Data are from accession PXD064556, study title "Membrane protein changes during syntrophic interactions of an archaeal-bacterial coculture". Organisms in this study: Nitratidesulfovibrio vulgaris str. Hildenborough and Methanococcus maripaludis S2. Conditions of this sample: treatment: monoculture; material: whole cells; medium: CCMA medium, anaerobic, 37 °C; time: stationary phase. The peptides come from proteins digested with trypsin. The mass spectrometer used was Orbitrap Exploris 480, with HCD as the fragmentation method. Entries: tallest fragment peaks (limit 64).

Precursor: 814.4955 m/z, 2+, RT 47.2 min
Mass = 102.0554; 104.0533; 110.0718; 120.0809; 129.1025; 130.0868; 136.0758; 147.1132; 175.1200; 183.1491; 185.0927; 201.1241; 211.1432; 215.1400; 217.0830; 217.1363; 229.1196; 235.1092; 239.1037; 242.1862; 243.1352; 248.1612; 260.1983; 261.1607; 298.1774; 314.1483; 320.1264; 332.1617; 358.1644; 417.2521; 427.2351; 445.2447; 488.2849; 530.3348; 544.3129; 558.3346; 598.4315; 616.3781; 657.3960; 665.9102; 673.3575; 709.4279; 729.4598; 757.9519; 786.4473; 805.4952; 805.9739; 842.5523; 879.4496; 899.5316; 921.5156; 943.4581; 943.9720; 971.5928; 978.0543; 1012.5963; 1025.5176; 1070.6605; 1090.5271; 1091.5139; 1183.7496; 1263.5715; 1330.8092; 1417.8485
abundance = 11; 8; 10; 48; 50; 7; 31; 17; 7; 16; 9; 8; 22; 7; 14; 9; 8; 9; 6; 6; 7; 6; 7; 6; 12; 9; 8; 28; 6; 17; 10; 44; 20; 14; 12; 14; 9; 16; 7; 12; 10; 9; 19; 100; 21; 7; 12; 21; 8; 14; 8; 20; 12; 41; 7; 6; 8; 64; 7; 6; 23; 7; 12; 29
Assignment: IPSFIVELLKNNLK (confidence 0.99)
Matched intensity: 81%
Assignments:
102.0554 immonium E
120.0809 immonium F
129.1025 y1-H2O
130.0868 y1-NH3
147.1132 y1
183.1491 a2
185.0927 internal-PS
201.1241 internal-VE-CO
211.1432 b2
215.1400 internal-EL-CO
229.1196 internal-VE
235.1092 internal-SF
242.1862 y2-H2O
243.1352 internal-EL
260.1983 y2
261.1607 internal-FI
298.1774 b3
314.1483 internal-PSF-H2O
332.1617 internal-PSF
417.2521 a4
427.2351 b4-H2O
445.2447 b4
488.2849 y4
530.3348 a5
544.3129 internal-PSFIV
558.3346 b5
616.3781 y5
657.3960 b6
665.9102 y11++
673.3575 internal-PSFIVE
709.4279 y12++
729.4598 y6
757.9519 y13++
786.4473 b7
805.4952 p-H2O++
805.9739 p-NH3++
842.5523 y7
899.5316 b8
971.5928 y8
1012.5963 b9
1070.6605 y9
1183.7496 y10
1330.8092 y11
1417.8485 y12